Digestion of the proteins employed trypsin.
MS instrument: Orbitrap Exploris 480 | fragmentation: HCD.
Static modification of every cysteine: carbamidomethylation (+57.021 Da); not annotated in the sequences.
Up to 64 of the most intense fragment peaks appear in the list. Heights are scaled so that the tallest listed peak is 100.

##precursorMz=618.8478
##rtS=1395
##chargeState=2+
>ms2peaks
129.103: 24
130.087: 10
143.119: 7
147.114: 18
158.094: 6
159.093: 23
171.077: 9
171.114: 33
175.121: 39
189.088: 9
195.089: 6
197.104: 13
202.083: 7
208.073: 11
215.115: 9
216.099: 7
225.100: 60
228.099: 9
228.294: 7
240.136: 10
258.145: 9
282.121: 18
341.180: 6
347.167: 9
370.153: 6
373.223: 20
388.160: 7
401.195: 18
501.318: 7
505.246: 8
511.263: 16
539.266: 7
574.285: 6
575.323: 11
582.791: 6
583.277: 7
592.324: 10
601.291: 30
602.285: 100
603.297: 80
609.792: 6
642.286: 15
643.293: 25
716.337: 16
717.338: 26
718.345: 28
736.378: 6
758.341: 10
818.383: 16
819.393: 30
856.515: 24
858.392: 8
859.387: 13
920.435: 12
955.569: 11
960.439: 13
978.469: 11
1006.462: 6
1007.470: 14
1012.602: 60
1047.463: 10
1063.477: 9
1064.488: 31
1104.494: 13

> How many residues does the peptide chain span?
It contains 11 residues.

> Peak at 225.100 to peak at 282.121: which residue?
The distance between the peaks is 57.021, which fits the residue mass of glycine (G), 57.021.

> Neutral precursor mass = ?
Result 1235.681 Da; calc: (m/z − 1.00728) × 2.

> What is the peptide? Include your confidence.
  SHGVNQLKPTR - almost certain, 99%

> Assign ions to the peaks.
158.094 (y1-17), 175.121 (y1), 197.104 (a2), 225.100 (b2), 282.121 (b3), 373.223 (y3), 501.318 (y4), 575.323 (y10(2+)), 736.378 (b7), 856.515 (y7), 955.569 (y8), 1012.602 (y9)

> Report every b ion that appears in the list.
b2, b3 and b7.

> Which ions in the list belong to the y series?
y1, y3, y4, y7, y8, y9 and y10.